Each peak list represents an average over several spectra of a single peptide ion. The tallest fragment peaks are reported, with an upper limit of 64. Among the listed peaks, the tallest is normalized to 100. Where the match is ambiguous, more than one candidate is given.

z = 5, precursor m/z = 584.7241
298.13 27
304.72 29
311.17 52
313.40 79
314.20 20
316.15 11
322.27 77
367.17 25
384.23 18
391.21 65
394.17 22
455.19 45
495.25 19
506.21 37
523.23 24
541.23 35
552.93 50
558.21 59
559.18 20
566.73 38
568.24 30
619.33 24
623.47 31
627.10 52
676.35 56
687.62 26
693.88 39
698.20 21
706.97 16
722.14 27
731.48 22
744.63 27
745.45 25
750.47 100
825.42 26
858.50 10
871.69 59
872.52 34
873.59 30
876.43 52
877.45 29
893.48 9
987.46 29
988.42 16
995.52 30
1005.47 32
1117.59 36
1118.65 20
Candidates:
1. MKPNSILGLSHGFLLGHLQSLGLDFPK (confidence 90%)
Mods: none; Theoretical neutral mass: 2918.5841 Da; Backbone bonds with an ion: 11 of 26; Order not shown by the fragments: M1-S5, L7-G8, L9-S10, G12-H17, L18-Q19, S20-L21, F25-K27
What each peak is: 391.21 is y3; 506.21 is y4; 619.33 is y5; 676.35 is y6; 876.43 is y8; 1117.59 is y10; 871.69 is y16^2+; 627.10 is y17^3+; 693.88 is y19^3+; 750.47 is y21^3+; 558.21 is b5; 858.50 is y8-H2O; 987.46 is y9-NH3; 541.23 is b5-NH3; 559.18 is b5 isotope; 877.45 is y8 isotope; 988.42 is y9-NH3 isotope; 1118.65 is y10 isotope

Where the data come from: Derived from Zea mays. Fragmentation method: HCD. Fragment tolerance: 0.5 m/z.